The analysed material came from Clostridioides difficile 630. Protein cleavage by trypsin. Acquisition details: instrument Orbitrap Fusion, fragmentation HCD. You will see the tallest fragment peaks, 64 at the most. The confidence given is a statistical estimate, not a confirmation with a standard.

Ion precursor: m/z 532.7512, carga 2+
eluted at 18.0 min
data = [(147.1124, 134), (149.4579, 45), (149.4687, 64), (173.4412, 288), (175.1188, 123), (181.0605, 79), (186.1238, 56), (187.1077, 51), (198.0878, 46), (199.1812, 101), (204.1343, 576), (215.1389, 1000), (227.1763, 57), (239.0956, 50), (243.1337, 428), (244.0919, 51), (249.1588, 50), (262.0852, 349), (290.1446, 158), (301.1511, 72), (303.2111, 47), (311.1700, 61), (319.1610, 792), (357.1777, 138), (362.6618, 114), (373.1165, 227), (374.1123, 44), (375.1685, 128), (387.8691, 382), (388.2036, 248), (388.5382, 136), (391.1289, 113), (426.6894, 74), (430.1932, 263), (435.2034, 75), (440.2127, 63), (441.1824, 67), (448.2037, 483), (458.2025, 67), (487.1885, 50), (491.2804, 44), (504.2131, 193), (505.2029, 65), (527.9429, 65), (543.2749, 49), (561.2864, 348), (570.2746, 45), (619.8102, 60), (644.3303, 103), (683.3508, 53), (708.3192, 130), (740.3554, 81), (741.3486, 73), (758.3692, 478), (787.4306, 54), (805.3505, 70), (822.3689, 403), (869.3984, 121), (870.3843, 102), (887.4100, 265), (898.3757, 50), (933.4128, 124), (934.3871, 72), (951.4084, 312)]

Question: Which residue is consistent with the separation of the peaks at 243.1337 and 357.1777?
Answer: Difference 114.0440, in line with asparagine (N) (residue mass 114.0429).

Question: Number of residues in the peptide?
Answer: It contains 9 residues.

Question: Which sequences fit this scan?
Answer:
- IENM(+15.99)IEN(+0.98)GK [99%]

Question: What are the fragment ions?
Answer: 147.1124: y1, 204.1343: y2, 319.1610: y3, 448.2037: y4, 561.2864: y5, 708.3192: y6, 822.3689: y7, 951.4084: y8, 243.1337: b2, 357.1777: b3, 504.2131: b4, 186.1238: y2-H2O, 187.1077: y2-NH3, 301.1511: y3-H2O, 430.1932: y4-H2O, 543.2749: y5-H2O, 758.3692: y7-CH4SO, 805.3505: y7-NH3, 887.4100: y8-CH4SO, 934.3871: y8-NH3, 440.2127: b4-CH4SO, 487.1885: b4-NH3, 215.1389: a2, 244.0919: internal EN, 262.0852: internal NM(+15.99), 373.1165: internal ENM(+15.99)-H2O, 375.1685: internal NM(+15.99)I, 391.1289: internal ENM(+15.99)